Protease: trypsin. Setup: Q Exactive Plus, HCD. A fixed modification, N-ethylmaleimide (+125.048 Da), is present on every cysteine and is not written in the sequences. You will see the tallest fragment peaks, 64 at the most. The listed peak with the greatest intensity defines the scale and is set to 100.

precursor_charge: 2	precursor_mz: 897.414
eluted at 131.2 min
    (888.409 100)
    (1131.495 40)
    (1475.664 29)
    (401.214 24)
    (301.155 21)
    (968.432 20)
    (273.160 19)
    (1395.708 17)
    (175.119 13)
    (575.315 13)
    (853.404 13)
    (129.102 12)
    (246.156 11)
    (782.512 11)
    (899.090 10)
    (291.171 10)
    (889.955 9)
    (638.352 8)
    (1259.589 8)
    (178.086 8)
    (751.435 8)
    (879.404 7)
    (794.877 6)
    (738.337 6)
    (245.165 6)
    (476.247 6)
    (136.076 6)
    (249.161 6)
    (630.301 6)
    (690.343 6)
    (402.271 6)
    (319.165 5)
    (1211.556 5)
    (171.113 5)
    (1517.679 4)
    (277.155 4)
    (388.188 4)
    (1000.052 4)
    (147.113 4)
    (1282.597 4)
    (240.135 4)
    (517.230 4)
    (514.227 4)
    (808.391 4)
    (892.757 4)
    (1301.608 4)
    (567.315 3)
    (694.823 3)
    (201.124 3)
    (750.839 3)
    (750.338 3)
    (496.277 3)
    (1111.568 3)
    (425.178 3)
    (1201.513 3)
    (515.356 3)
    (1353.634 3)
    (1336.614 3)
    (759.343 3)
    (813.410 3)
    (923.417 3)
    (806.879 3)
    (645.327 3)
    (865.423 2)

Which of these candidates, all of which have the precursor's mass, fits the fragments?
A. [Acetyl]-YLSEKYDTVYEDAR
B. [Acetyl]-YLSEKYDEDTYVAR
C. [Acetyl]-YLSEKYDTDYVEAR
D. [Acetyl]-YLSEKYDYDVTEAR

D
Matched ions (b and y): 12 for A, 12 for B, 12 for C and 15 for D.

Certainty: 90%
Assignments: 136.076 (imm(Y)); 175.119 (y1); 178.086 (a1); 201.124 (int LS); 246.156 (y2); 291.171 (a2); 301.155 (b2-H2O); 319.165 (b2); 388.188 (b3-H2O); 476.247 (y4); 517.230 (b4-H2O); 575.315 (y5); 630.301 (y10(2+)); 645.327 (b5-H2O); 690.343 (y6); 694.823 (y11(2+)); 738.337 (y12(2+)); 794.877 (y13(2+)); 808.391 (b6-H2O); 853.404 (y7); 888.409 (precursor-H2O(2+)); 923.417 (b7-H2O); 968.432 (y8); 1131.495 (y9); 1201.513 (b9-H2O); 1259.589 (y10); 1475.664 (y12)